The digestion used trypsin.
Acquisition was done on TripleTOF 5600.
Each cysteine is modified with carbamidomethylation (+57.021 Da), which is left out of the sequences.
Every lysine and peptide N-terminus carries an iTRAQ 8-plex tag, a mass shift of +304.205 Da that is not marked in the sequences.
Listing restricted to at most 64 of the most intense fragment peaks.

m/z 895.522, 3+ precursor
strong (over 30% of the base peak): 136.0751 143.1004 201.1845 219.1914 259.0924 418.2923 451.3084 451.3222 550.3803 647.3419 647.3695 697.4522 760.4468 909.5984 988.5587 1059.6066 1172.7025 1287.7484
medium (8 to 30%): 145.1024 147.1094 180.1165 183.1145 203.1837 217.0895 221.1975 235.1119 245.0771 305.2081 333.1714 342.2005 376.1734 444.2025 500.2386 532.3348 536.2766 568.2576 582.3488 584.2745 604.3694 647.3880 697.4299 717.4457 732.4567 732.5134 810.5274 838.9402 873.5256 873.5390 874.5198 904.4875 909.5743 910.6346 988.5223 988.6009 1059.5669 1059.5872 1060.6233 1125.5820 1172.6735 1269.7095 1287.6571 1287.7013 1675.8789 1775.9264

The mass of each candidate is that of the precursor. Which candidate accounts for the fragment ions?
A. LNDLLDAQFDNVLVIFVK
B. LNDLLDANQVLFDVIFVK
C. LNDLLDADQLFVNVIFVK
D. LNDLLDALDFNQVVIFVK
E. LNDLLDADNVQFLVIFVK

LNDLLDALDFNQVVIFVK, candidate D.

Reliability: high, 99%
Marked peaks: y1 451.3222, y2 550.3803, y3 697.4522, y4 810.5274, y5 909.5984, b1 418.2923, b2 532.3348, b3 647.3695, b4 760.4468, b5 873.5390, b6 988.5587, b7 1059.6066, b8 1172.6735, b9 1287.7013, b13 1775.9264, b9-H2O 1269.7095, int(DLL) 342.2005, cleaved tag 305.2081